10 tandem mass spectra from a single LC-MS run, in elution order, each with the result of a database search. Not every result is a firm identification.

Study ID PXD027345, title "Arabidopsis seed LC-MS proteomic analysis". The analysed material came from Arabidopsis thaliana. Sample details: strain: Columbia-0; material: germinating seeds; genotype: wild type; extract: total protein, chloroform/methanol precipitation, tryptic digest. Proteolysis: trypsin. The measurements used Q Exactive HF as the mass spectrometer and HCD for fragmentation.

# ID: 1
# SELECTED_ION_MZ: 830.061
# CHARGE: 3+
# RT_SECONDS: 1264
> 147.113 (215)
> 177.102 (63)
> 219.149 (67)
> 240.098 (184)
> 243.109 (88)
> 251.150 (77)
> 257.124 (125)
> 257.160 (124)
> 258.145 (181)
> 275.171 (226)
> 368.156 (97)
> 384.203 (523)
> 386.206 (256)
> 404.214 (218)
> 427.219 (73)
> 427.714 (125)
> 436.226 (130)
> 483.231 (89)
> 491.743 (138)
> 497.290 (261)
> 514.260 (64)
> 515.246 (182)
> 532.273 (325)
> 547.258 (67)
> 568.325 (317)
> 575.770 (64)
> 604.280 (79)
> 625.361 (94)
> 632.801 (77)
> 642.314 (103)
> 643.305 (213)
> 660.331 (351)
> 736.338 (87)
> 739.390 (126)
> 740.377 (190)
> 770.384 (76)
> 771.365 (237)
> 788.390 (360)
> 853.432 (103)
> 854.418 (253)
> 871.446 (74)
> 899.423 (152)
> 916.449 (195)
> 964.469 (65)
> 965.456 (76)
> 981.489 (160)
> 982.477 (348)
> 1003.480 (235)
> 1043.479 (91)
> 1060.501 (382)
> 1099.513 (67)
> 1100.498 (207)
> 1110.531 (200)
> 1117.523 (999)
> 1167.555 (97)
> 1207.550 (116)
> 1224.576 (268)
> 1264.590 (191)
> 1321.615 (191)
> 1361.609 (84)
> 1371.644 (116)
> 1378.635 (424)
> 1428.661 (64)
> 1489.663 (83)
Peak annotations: 147.113: y(1), 219.149: a(2), 243.109: int NQ, 251.150: int HL, 257.124: int QQ, 257.160: y(2)-H2O, 258.145: y(2)-NH3, 275.171: y(2), 384.203: b(3), 386.206: y(3)-H2O, 404.214: y(3), 427.714: b(8)(2+), 483.231: b(9)-NH3(2+), 491.743: b(9)(2+), 497.290: b(4), 514.260: y(4)-H2O, 515.246: y(4)-NH3, 532.273: y(4), 547.258: b(10)-NH3(2+), 568.325: b(5), 575.770: b(11)-NH3(2+), 604.280: b(12)-NH3(2+), 632.801: y(11)(2+), 643.305: y(5)-NH3, 660.331: y(5), 740.377: b(7), 770.384: y(6)-H2O, 771.365: y(6)-NH3, 788.390: y(6), 854.418: b(8), 899.423: y(7)-NH3, 916.449: y(7), 964.469: b(9)-H2O, 965.456: b(9)-NH3, 982.477: b(9), 1003.480: y(8), 1043.479: y(9)-NH3, 1060.501: y(9), 1099.513: y(10)-H2O, 1100.498: y(10)-NH3, 1110.531: b(10), 1117.523: y(10), 1167.555: b(11), 1207.550: b(12)-NH3, 1224.576: b(12), 1264.590: y(11), 1321.615: y(12), 1361.609: y(13)-NH3, 1371.644: b(13), 1378.635: y(13), 1428.661: b(14), 1489.663: y(14)-NH3
Proposed sequence: VFHLAGN[+0.9840]NQQGGFGGSQQQQEQK
Probability: 0.40
Not ruled out: VFHLAGNN[+0.9840]QQGGFGGSQQQQEQK, probability 0.35; VFHLAGNNQ[+0.9840]QGGFGGSQQQQEQK, probability 0.20
Too few site-determining ions to place the modification firmly.
Precursor neutral mass: 2487.161 Da

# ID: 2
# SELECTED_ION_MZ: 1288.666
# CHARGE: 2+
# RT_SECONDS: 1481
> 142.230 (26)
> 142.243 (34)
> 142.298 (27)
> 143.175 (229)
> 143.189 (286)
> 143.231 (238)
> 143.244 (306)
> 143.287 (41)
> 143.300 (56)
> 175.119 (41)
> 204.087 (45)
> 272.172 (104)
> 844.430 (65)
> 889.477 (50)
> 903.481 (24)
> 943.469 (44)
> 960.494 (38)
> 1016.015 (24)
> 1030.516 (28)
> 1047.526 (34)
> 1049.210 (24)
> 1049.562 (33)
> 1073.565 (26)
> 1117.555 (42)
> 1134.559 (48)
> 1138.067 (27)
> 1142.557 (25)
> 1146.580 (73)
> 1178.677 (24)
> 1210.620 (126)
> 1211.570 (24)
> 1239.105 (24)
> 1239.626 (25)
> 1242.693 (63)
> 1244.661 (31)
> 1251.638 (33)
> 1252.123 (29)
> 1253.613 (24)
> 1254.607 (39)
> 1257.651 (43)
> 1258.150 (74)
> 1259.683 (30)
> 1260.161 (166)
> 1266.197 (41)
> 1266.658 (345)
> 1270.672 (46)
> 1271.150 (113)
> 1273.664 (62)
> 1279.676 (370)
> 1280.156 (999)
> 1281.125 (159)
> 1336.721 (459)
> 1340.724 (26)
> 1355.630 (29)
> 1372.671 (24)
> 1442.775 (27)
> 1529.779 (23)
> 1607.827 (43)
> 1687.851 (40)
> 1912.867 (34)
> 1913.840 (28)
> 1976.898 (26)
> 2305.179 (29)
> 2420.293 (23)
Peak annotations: 175.119: y(1), 272.172: y(2), 844.430: y(16)(2+), 889.477: b(7), 903.481: y(8), 943.469: y(9)-NH3, 960.494: y(9), 1016.015: y(19)(2+), 1030.516: y(10)-NH3, 1047.526: y(10), 1073.565: b(9)-H2O, 1134.559: y(11), 1138.067: y(21)-NH3(2+), 1146.580: y(21)(2+), 1210.620: y(22)(2+), 1253.613: y(12)-H2O, 1254.607: y(12)-NH3, 1280.156: p-NH3(2+), 1372.671: y(13), 1442.775: b(12), 1687.851: y(16), 2305.179: b(21)
Proposed sequence: [+57.0215]-VKFNTLETTLTHSSGPASYGRPR
Probability: 0.85
Modified residues: carbamidomethylation on the N-terminus
Formula: C112H178N34O36
Theoretical neutral mass: 2575.3143 Da
Precursor neutral mass: 2575.317 Da

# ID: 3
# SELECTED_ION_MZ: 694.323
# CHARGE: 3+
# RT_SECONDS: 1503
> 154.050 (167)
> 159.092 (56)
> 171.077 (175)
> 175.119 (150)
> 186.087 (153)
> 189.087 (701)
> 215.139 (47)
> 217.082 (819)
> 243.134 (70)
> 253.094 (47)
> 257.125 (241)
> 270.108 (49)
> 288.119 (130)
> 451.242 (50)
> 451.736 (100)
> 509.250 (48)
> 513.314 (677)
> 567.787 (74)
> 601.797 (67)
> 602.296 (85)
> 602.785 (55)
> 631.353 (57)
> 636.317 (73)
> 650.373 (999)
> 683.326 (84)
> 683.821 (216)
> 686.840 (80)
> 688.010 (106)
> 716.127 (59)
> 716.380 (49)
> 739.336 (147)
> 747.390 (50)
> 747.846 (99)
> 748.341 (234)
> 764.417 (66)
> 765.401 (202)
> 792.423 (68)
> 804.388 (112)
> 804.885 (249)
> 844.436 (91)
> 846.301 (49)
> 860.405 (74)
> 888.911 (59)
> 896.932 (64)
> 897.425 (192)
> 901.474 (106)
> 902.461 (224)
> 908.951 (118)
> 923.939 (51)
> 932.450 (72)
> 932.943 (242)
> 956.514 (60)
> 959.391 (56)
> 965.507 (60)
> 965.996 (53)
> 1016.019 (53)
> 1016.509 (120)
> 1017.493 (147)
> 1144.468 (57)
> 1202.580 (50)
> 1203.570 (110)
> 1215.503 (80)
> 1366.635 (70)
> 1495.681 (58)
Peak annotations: 159.092: imm. W, 175.119: y(1), 186.087: int GQ, 189.087: a(2), 215.139: int IE-CO, 217.082: b(2), 243.134: int IE, 253.094: int DH, 257.125: int AGQ, 270.108: b(3)-H2O, 288.119: b(3), 451.736: y(7)(2+), 509.250: y(8)(2+), 513.314: y(4), 602.296: y(9)(2+), 650.373: y(5), 683.821: y(10)(2+), 739.336: y(11)-H2O(2+), 748.341: y(11)(2+), 765.401: y(6), 804.885: y(12)(2+), 860.405: y(13)-NH3(2+), 888.911: y(14)-NH3(2+), 897.425: y(14)(2+), 902.461: y(7), 923.939: y(15)-H2O(2+), 932.943: y(15)(2+), 1017.493: y(8), 1203.570: y(9), 1366.635: y(10), 1495.681: y(11)
Proposed sequence: SEAGQIEYWDHN[+0.9840]HPQLR
Probability: 0.98
Modified residues: deamidation on N12
Formula: C91H129N27O30
Theoretical neutral mass: 2079.9399 Da
Precursor neutral mass: 2079.947 Da

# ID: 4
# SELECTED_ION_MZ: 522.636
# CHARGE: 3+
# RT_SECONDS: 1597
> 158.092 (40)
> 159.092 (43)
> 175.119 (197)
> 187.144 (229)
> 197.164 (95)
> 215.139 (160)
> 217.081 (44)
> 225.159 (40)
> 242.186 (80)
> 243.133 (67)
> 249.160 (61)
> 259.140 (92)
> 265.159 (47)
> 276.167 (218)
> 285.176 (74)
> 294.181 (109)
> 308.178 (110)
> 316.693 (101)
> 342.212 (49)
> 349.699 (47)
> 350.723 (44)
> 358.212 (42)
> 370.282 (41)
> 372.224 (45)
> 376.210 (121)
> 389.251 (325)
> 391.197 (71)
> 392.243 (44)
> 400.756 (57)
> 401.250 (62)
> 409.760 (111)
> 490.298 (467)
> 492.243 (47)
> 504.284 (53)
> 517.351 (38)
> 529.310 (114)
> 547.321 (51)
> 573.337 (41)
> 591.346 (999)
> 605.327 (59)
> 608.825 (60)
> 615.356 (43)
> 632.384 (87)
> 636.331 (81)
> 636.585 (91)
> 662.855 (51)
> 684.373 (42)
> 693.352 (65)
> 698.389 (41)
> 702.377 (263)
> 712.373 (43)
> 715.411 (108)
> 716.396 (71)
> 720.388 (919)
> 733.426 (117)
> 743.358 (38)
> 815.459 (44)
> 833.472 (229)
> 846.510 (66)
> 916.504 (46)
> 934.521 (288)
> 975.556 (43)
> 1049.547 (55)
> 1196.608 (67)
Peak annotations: 158.092: y(1)-NH3, 175.119: y(1), 187.144: int TL-CO, 215.139: int TL, 217.081: int N[+0.9840]T, 225.159: b(2)-NH3, 242.186: b(2), 243.133: int LE, 259.140: y(2)-NH3, 276.167: y(2), 308.178: b(5)-NH3(2+), 316.693: b(5)(2+), 358.212: b(6)-H2O(2+), 370.282: b(3), 372.224: y(3)-NH3, 389.251: y(3), 391.197: int KFN[+0.9840], 490.298: y(4), 492.243: int KFN[+0.9840]T, 504.284: int IKFN[+0.9840], 517.351: b(4), 573.337: y(5)-H2O, 591.346: y(5), 615.356: b(5)-NH3, 632.384: b(5), 662.855: y(11)(2+), 702.377: y(6)-H2O, 715.411: b(6)-H2O, 716.396: b(6)-NH3, 720.388: y(6), 733.426: b(6), 815.459: y(7)-H2O, 833.472: y(7), 846.510: b(7), 916.504: y(8)-H2O, 934.521: y(8), 975.556: b(8), 1049.547: y(9), 1196.608: y(10)
Proposed sequence: KIKFN[+0.9840]TLETTLTR
Probability: 0.98
Modified residues: deamidation on N5
Formula: C70H120N18O22
Theoretical neutral mass: 1564.8825 Da
Precursor neutral mass: 1564.886 Da

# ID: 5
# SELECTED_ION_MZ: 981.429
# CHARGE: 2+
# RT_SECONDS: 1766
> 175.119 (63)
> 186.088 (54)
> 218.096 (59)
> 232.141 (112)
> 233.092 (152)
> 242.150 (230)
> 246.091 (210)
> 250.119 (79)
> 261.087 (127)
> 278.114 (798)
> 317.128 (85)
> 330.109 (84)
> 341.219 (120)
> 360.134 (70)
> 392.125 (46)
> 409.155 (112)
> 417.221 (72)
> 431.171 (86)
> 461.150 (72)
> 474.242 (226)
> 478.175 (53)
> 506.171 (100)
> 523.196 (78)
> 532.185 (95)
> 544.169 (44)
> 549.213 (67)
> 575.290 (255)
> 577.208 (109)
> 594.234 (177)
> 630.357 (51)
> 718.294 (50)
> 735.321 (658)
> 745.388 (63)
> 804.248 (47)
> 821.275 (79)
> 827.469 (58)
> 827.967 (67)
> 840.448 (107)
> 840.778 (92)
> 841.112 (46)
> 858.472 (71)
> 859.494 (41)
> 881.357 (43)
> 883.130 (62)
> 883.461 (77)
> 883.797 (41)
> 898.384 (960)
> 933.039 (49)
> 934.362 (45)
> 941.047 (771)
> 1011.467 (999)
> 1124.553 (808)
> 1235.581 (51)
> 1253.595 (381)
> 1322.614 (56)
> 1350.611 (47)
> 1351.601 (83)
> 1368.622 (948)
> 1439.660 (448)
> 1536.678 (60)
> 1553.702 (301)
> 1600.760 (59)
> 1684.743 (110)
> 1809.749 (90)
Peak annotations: 175.119: y(1), 186.088: int NA, 218.096: int NM-CO, 232.141: y(2), 246.091: int NM, 250.119: a(2), 261.087: b(2)-NH3, 278.114: b(2), 317.128: int MNA, 360.134: int NMN, 392.125: b(3)-NH3, 409.155: b(3), 417.221: y(4), 431.171: int NMNA, 474.242: y(5), 506.171: b(4)-NH3, 523.196: b(4), 575.290: y(6), 577.208: b(5)-NH3, 594.234: b(5), 718.294: y(7)-NH3, 735.321: y(7), 821.275: b(7)-NH3, 881.357: y(8)-NH3, 898.384: y(8), 934.362: b(8)-NH3, 1011.467: y(9), 1124.553: y(10), 1235.581: y(11)-H2O, 1253.595: y(11), 1350.611: y(12)-H2O, 1351.601: y(12)-NH3, 1368.622: y(12), 1439.660: y(13), 1536.678: y(14)-NH3, 1553.702: y(14), 1684.743: y(15)
Proposed sequence: YNMNAN[+0.9840]EILYC[+57.0215]TGGQGR
Probability: 0.99
Modified residues: deamidation on N6 and carbamidomethylation on C11
Formula: C81H124N24O29S2
Theoretical neutral mass: 1960.8407 Da
Precursor neutral mass: 1960.843 Da

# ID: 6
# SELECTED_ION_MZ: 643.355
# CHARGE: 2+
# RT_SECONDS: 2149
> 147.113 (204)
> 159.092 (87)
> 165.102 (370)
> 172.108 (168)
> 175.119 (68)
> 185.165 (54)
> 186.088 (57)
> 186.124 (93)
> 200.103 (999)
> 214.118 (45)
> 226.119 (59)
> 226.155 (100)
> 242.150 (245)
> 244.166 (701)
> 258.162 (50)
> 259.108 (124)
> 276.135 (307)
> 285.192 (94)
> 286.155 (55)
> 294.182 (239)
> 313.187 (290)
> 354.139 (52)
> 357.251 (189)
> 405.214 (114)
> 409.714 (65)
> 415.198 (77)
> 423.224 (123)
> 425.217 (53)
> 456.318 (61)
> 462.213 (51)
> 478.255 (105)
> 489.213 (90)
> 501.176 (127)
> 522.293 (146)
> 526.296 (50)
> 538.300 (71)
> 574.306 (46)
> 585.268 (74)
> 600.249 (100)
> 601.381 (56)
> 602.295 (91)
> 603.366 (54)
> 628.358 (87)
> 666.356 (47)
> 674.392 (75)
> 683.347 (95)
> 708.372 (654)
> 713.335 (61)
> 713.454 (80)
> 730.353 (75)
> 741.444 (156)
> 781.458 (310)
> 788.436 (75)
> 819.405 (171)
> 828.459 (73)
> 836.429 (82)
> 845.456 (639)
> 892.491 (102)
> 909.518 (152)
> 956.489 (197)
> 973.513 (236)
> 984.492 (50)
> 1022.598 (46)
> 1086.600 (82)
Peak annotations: 147.113: y(1), 172.108: a(2), 186.088: int QG, 200.103: b(2), 226.155: y(2)-H2O, 242.150: int LQ, 244.166: y(2), 285.192: a(3), 313.187: b(3), 357.251: y(3), 456.318: y(4), 674.392: y(6), 683.347: b(7), 781.458: y(8)-CH4SO, 788.436: y(7), 845.456: y(8), 909.518: y(9)-CH4SO, 956.489: y(9)-NH3, 973.513: y(9), 1022.598: y(10)-CH4SO, 1086.600: y(10)
Proposed sequence: [+43.0058]-GVLQGNAM[+15.9949]VLPK
Probability: 0.85
Modified residues: carbamylation on the N-terminus and oxidation on M8
Formula: C55H96N16O17S
Theoretical neutral mass: 1284.6860 Da
Precursor neutral mass: 1284.695 Da

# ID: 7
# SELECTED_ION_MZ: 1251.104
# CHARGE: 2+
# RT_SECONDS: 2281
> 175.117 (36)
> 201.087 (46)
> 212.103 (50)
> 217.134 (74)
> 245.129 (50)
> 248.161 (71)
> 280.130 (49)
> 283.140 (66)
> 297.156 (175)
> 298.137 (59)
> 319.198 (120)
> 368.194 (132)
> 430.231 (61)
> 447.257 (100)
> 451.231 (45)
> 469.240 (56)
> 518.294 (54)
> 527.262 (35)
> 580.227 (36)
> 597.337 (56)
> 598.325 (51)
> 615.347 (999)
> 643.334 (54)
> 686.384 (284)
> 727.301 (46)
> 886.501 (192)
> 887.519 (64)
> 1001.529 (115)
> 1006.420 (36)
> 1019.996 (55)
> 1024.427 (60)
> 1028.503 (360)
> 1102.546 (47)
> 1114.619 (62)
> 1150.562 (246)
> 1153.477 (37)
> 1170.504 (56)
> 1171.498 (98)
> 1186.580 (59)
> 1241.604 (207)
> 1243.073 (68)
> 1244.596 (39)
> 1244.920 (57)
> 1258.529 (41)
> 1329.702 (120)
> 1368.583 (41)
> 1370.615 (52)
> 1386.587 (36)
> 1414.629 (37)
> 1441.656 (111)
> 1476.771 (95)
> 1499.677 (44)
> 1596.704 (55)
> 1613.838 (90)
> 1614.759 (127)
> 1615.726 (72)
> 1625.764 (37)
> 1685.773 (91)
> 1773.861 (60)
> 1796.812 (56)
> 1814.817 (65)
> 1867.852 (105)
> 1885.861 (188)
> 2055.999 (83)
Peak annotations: 201.087: b(2), 212.103: int PN, 217.134: int PF-CO, 245.129: int PF, 248.161: y(2), 280.130: b(3)-H2O, 283.140: int PNA, 297.156: int PAQ, 298.137: b(3), 319.198: y(3), 368.194: int APAQ, 430.231: y(4)-NH3, 447.257: y(4), 469.240: int PAQAT, 518.294: y(5), 527.262: int PFPNA, 580.227: int PNAC[+57.0215]H, 597.337: y(6)-H2O, 598.325: y(6)-NH3, 615.347: y(6), 686.384: y(7), 727.301: int PNAC[+57.0215]HF, 886.501: y(9), 1001.529: y(10), 1006.420: b(9)-H2O, 1019.996: y(19)-NH3(2+), 1024.427: b(9), 1028.503: y(19)(2+), 1114.619: y(11), 1150.562: y(21)(2+), 1171.498: b(10), 1241.604: p-H2O(2+), 1258.529: b(11), 1329.702: y(13), 1368.583: b(12)-H2O, 1386.587: b(12), 1476.771: y(14), 1499.677: b(13), 1596.704: b(14)-H2O, 1613.838: y(15), 1773.861: y(16), 1796.812: b(16)-H2O, 1814.817: b(16), 1867.852: b(17)-H2O, 1885.861: b(17), 2055.999: y(19)
Proposed sequence: EAPFPNAC[+57.0215]HFSQIN[+0.9840]SLAPAQATK with an M+1 precursor
Probability: 0.90
Modified residues: carbamidomethylation on C8 and deamidation on N14
Formula: C110H166N30O35S
Theoretical neutral mass: 2499.1853 Da
Precursor neutral mass: 2500.193 Da (M+1 peak)

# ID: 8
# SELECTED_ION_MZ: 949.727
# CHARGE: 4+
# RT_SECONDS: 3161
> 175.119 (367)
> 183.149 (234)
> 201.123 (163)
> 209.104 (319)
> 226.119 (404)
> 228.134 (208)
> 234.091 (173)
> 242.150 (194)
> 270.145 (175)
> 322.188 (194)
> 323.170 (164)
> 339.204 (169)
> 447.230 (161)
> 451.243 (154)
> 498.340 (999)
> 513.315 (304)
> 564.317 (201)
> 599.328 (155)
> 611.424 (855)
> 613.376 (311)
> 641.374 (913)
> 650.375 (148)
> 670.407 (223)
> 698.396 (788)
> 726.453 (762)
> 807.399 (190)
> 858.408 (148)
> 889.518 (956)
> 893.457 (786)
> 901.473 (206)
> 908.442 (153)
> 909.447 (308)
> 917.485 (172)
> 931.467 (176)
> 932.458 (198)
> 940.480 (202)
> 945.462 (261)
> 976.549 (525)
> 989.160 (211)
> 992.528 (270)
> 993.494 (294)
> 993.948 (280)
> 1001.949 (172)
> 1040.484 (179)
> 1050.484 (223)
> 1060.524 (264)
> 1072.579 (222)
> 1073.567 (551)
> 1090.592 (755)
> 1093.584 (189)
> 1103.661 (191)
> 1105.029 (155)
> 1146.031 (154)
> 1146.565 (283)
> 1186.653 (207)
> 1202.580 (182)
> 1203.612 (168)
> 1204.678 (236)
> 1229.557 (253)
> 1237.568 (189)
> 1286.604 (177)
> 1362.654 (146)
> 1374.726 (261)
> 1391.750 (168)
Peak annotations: 175.119: y(1), 234.091: a(2), 339.204: int PQL, 498.340: y(4), 611.424: y(5), 726.453: y(6), 889.518: y(7), 908.442: b(24)(3+), 945.462: p-NH3(4+), 976.549: y(8), 1073.567: y(9), 1146.031: b(20)-H2O(2+), 1186.653: y(10), 1202.580: b(21)-H2O(2+), 1374.726: y(12)
Proposed sequence: C[+57.0215]TDNLDDPSRADVYKPQLGYISTLN[-17.0265]SYDLPILR
Probability: 0.20
Not ruled out: C[+57.0215]TDN[-17.0265]LDDPSRADVYKPQLGYISTLNSYDLPILR, probability 0.10; C[+57.0215]TDNLDDPSRADVYKPQ[-17.0265]LGYISTLNSYDLPILR, probability 0.05
Too few site-determining ions to place the modification firmly.
Precursor neutral mass: 3794.879 Da

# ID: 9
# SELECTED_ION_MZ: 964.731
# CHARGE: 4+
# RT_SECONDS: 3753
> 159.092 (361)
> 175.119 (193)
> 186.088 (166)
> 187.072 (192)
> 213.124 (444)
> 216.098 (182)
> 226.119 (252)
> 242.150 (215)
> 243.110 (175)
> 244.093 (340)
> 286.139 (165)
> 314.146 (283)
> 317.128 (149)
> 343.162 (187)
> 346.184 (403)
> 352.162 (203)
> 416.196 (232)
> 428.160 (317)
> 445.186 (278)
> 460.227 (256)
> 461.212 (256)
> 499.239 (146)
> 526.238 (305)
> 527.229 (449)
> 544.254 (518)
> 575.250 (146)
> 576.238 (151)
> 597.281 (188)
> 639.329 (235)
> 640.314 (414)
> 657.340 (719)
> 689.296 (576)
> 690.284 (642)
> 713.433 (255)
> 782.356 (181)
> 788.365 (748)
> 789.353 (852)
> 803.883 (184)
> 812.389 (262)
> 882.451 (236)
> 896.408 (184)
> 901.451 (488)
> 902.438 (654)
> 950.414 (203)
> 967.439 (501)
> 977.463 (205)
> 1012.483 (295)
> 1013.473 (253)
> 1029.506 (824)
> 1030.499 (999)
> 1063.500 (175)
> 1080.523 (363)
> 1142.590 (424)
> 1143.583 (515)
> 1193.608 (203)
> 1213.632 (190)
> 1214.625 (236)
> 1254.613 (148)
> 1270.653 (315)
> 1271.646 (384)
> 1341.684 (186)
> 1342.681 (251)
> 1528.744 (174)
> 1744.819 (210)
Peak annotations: 159.092: imm. W, 175.119: y(1), 186.088: int NA, 187.072: int GE, 226.119: int PQ, 242.150: int QI, 243.110: b(2), 314.146: b(3), 317.128: int NAM, 346.184: y(3), 416.196: int NAMV, 428.160: b(4)-NH3, 445.186: b(4), 461.212: y(4), 526.238: b(5)-H2O, 527.229: b(5)-NH3, 544.254: b(5), 576.238: y(5), 597.281: int PQWNA, 639.329: b(6)-H2O, 640.314: b(6)-NH3, 657.340: b(6), 690.284: y(6), 789.353: y(7), 882.451: b(8), 902.438: y(8), 1012.483: y(9)-H2O, 1013.473: y(9)-NH3, 1030.499: y(9), 1143.583: y(10), 1254.613: y(11)-NH3, 1271.646: y(11), 1342.681: y(12), 1528.744: y(14), 1744.819: y(16)
Proposed sequence: QNAMVLPQWNANANAILYVTDGEAQIQIVNDN[+0.9840]GNR
Probability: 0.90
Modified residues: deamidation on N32
Formula: C165H259N49O56S
Theoretical neutral mass: 3854.8646 Da
Precursor neutral mass: 3854.895 Da

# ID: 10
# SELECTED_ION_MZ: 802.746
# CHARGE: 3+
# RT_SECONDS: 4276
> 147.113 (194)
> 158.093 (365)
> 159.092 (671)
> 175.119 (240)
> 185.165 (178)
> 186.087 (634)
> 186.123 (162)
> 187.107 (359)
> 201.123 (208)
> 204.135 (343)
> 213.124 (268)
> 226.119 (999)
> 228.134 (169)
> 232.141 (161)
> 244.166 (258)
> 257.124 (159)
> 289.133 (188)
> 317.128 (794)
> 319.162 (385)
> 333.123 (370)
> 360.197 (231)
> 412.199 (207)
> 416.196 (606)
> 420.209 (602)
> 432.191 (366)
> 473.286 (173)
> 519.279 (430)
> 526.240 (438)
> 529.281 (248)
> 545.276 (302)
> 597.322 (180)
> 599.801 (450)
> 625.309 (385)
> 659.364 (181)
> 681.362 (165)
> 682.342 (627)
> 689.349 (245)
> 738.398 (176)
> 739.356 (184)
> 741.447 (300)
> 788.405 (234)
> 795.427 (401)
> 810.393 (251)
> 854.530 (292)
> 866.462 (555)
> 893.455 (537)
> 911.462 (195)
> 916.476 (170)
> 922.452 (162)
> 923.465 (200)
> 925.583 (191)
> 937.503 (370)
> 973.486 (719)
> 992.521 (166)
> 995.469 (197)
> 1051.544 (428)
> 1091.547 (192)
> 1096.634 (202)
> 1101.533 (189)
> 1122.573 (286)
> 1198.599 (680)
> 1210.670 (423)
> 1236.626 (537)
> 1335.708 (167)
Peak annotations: 147.113: y(1), 158.093: a(2), 159.092: imm. W, 186.087: b(2), 186.123: y(2)-H2O, 187.107: y(2)-NH3, 201.123: int VT, 204.135: y(2), 226.119: int PQ, 257.124: int ANA, 319.162: y(3), 333.123: b(3), 360.197: int M[+15.9949]VL, 412.199: int PQW, 420.209: y(4), 432.191: b(4), 519.279: y(5), 526.240: int PQWN, 545.276: b(5), 625.309: int PQWNV, 682.342: y(6), 739.356: int PQWNVN, 795.427: y(7), 866.462: y(8), 922.452: y(17)-NH3(2+), 937.503: y(9), 1051.544: y(10), 1122.573: y(11), 1236.626: y(12)
Proposed sequence: NAM[+15.9949]VLPQWNVNANAALYVTN[+0.9840]GK with an M+1 precursor
Probability: 0.80
Precursor neutral mass: 2405.216 Da (M+1 peak)